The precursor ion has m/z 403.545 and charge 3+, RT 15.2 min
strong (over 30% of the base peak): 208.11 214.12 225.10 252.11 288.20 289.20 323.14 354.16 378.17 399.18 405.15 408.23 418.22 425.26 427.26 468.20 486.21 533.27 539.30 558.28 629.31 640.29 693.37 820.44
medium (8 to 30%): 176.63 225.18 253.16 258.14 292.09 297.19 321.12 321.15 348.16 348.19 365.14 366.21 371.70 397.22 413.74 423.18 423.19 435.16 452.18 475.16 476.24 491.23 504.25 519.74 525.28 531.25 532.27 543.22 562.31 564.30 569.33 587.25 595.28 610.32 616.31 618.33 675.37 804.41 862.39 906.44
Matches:
  HSFNLANHLR (prob. 99%)
Modified residues: none
Molecular formula: C53H81N19O14
Explained intensity: 19%
Backbone bonds with an ion: 5 of 9
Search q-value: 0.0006
Taxon: Mus musculus
Neutral mass: 1207.613 Da
Marked peaks: 225.10 -> b2, 288.20 -> y2, 354.16 -> b3-H2O, 408.23 -> y3-NH3, 425.26 -> y3, 468.20 -> b4-H2O, 486.21 -> b4, 539.30 -> y4, 820.44 -> y7-NH3

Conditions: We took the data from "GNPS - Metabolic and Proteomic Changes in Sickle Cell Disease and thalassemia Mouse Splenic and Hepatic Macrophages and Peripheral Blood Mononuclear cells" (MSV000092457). The specimen is from Mus musculus. The sample: material: spleen macrophages; health: beta-thalassemia; genotype: Hbbth3/+ (heterozygous beta1/beta2 globin deletion). Proteins were subjected to digestion with trypsin. The instrument was timsTOF Pro 2.